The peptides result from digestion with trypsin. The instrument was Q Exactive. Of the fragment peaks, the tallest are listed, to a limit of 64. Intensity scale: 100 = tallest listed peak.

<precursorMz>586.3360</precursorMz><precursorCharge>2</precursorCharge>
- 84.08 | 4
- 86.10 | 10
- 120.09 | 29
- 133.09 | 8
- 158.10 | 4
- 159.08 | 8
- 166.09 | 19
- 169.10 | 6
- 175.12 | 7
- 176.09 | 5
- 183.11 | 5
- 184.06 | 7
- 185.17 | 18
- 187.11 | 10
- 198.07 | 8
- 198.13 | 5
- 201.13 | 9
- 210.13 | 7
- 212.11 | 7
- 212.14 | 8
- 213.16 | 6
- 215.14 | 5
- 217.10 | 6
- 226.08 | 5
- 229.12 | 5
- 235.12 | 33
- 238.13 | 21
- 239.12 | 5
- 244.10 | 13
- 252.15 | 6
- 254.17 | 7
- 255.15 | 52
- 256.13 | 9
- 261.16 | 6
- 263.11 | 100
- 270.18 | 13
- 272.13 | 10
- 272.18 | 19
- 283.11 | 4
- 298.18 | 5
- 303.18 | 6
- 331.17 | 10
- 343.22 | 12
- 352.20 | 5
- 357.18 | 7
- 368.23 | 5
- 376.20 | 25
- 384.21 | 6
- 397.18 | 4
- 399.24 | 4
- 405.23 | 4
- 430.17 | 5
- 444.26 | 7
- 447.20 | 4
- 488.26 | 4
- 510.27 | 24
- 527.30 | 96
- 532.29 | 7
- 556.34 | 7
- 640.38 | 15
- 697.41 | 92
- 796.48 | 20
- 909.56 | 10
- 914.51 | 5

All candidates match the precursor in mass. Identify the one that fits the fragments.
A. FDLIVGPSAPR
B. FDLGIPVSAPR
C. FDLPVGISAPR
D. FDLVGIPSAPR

Result: D, FDLVGIPSAPR. Series b and y, matched ions: 8 for A, 7 for B, 7 for C and 11 for D.

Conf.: 99%
Fragment matches: 175.12 y1, 272.18 y2, 343.22 y3, 527.30 y5, 640.38 y6, 697.41 y7, 796.48 y8, 909.56 y9, 263.11 b2, 376.20 b3, 532.29 b5, 158.10 y1-NH3, 255.15 y2-NH3, 510.27 y5-NH3, 120.09 a1, 235.12 a2, 159.08 int SA, 169.10 int AP, 185.17 int LV-CO, 201.13 int DL-CO, 213.16 int LV, 229.12 int DL, 238.13 int PSA-H2O, 256.13 int PSA, 270.18 int LVG, 298.18 int IPS, 86.10 immonium L/I